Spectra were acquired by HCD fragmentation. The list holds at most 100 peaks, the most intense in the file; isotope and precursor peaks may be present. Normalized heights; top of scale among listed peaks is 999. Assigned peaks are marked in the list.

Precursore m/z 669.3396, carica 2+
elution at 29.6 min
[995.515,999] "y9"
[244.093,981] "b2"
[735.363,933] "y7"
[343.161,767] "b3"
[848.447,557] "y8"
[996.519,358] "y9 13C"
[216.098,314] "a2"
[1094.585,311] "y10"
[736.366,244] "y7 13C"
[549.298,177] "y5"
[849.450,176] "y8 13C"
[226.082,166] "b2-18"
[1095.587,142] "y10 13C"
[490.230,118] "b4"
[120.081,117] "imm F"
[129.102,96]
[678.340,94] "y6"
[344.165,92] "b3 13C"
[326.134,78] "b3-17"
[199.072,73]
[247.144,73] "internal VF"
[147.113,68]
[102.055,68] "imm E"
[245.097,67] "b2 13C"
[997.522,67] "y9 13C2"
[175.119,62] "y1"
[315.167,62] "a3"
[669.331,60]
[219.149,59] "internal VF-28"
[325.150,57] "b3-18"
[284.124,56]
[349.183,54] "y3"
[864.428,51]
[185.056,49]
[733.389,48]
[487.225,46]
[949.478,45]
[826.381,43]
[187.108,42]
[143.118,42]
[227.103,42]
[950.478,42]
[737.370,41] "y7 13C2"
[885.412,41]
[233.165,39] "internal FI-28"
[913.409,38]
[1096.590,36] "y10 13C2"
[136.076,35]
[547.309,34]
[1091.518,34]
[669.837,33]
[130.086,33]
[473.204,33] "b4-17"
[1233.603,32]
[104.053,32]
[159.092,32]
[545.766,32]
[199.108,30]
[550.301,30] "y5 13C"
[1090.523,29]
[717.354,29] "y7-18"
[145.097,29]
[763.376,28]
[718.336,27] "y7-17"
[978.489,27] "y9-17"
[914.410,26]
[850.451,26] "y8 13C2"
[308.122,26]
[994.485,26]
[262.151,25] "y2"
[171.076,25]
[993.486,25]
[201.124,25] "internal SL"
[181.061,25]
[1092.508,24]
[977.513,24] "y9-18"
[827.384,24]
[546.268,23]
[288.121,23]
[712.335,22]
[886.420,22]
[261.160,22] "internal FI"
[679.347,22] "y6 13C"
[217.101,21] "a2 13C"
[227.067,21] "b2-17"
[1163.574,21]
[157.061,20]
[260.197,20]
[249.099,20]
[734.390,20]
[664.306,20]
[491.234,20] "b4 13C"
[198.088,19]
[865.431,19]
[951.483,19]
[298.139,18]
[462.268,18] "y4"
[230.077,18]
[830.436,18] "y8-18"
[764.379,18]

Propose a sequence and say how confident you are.
1. NEVFIGESLSSR (secure, 99%)

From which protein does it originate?
NAD kinase 2, mitochondrial (NADK2, Q4G0N4), residues 276 to 287.

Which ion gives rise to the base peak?
mz=995.515; ion=y9; description=the last 9 residues (FIGESLSSR), charge 1+